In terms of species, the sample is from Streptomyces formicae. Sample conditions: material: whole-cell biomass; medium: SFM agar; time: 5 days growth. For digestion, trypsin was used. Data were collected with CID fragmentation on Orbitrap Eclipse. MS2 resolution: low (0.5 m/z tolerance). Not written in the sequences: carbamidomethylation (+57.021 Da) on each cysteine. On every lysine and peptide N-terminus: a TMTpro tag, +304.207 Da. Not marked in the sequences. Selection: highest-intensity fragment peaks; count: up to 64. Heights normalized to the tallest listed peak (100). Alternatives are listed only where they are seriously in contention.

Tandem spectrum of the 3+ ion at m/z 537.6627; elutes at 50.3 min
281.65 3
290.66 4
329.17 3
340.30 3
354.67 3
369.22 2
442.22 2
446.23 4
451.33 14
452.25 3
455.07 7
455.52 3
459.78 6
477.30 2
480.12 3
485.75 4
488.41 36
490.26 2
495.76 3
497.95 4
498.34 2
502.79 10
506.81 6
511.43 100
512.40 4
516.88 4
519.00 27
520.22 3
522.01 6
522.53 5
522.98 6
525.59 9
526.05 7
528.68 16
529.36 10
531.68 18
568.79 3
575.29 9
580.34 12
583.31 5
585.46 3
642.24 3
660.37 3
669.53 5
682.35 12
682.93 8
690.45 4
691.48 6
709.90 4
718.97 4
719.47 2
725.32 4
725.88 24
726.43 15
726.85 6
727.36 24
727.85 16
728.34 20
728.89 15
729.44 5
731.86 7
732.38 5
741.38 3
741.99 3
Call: KALDEATVR
ID confidence: 90%
Modifications: only the fixed ones
Precursor error: +0.9 ppm
Explained intensity: 11%
Backbone bonds with an ion: 3 of 8
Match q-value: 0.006
From protein: 1-acyl-sn-glycerol-3-phosphate acyltransferase (KY5_1656c, A0A291Q5F7)
Residues: 199-207
Organism: Streptomyces formicae
Precursor neutral mass: 1609.966 Da
Fragment matches:
281.65 3 none
290.66 4 none
329.17 3 none
340.30 3 none
354.67 3 none
369.22 2 none
442.22 2 none
446.23 4 y(4)
451.33 14 none
452.25 3 none
455.07 7 none
455.52 3 none
459.78 6 none
477.30 2 none
480.12 3 none
485.75 4 none
488.41 36 none
490.26 2 none
495.76 3 none
497.95 4 none
498.34 2 none
502.79 10 none
506.81 6 none
511.43 100 none
512.40 4 none
516.88 4 none
519.00 27 b(4)²⁺
520.22 3 none
522.01 6 none
522.53 5 none
522.98 6 none
525.59 9 none
526.05 7 none
528.68 16 none
529.36 10 none
531.68 18 precursor-H2O³⁺
568.79 3 none
575.29 9 y(5)
580.34 12 none
583.31 5 none
585.46 3 none
642.24 3 none
660.37 3 none
669.53 5 none
682.35 12 none
682.93 8 none
690.45 4 y(6)
691.48 6 none
709.90 4 none
718.97 4 none
719.47 2 none
725.32 4 none
725.88 24 none
726.43 15 none
726.85 6 none
727.36 24 none
727.85 16 none
728.34 20 none
728.89 15 none
729.44 5 none
731.86 7 none
732.38 5 none
741.38 3 none
741.99 3 none